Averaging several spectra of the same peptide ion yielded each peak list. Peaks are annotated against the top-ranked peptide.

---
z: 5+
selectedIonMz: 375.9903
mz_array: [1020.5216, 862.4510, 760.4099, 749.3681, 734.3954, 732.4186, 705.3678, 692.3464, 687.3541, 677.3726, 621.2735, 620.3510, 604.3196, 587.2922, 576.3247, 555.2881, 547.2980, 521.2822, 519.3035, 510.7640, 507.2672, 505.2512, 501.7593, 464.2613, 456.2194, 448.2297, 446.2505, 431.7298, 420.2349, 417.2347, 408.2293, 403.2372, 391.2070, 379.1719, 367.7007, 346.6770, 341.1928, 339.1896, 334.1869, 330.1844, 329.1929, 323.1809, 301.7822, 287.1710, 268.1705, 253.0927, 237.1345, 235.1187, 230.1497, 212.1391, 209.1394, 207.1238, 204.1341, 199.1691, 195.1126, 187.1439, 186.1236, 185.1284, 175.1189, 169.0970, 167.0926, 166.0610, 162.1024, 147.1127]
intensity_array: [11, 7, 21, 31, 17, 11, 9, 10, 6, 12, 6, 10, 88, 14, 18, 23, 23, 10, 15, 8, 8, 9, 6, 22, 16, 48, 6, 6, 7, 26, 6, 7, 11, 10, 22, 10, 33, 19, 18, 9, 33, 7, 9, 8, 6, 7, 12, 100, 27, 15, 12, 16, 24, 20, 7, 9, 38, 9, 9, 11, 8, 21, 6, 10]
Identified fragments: 147.1127: y1, 204.1341: y2, 341.1928: y3, 456.2194: y4, 555.2881: y5, 692.3464: y6, 346.6770: y6++, 749.3681: y7, 862.4510: y8, 431.7298: y8++, 230.1497: b2, 464.2613: b4, 677.3726: b6, 339.1896: b6++, 417.2347: b8++, 186.1236: y2-H2O, 323.1809: y3-H2O, 501.7593: y10-H3PO4++, 212.1391: b2-H2O, 446.2505: b4-H2O, 330.1844: b6-H2O++, 408.2293: b8-H2O++, 334.1869: internal-PHV, 448.2297: internal-PHVN, 547.2980: internal-PHVNV, 604.3196: internal-PHVNVG
Peptide call: TKPHVNVGT(ph)IGHVDHGK - 0.60 or T(ph)KPHVNVGTIGHVDHGK - 0.40
Positional isomers that this scan does not fully resolve.

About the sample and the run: Taxon: Escherichia coli. Fragment ions were generated by HCD.